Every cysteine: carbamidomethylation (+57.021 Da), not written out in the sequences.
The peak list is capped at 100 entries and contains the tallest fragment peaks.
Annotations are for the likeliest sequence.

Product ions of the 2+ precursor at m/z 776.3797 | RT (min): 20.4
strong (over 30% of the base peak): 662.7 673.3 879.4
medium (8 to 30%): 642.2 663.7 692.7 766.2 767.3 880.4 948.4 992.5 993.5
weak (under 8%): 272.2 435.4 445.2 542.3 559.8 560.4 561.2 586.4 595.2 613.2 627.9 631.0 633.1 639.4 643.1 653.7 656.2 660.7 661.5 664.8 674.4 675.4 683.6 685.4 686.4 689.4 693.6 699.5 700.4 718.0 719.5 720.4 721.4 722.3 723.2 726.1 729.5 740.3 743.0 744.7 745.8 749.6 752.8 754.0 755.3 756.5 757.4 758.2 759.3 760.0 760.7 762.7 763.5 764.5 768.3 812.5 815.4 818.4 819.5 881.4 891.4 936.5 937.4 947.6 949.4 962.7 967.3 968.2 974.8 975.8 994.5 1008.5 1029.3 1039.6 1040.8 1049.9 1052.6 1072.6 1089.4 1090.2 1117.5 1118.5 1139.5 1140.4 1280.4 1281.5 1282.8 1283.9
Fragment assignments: y2 272.2; y7 879.4; y8 992.5; y11²⁺ 662.7; b5 560.4; b6 673.3; b10 1117.5; b5-H2O 542.3; b5 M+1 561.2; b6 M+1 674.4; y7 M+1 880.4; y8 M+1 993.5; b10 M+1 1118.5
Top hit: LDPSFLPM[Oxidation]AEYPR
Conf.: 99%
Modifications: oxidation on M8
Calculated monoisotopic mass: 1550.7439 Da
Mass error: +0.6 ppm
Matched intensity: 46%
Cleavages seen: 5 of 12
Measured neutral mass: 1550.745 Da
Order taken from the database: L1-D2, P3-F5, P7-E10, P12-R13

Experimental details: Microbial isolates from water of two industrial radionuclide storage pools were cultured and identified by tandem mass spectrometry proteotyping (phylopeptidomics). Each isolate proteome was analysed to determine its taxonomy, with no experimental comparison between conditions. The sample was digested using trypsin. The spectra were recorded on LTQ Orbitrap. Fragments were measured at unit resolution, so match them within 0.5 m/z.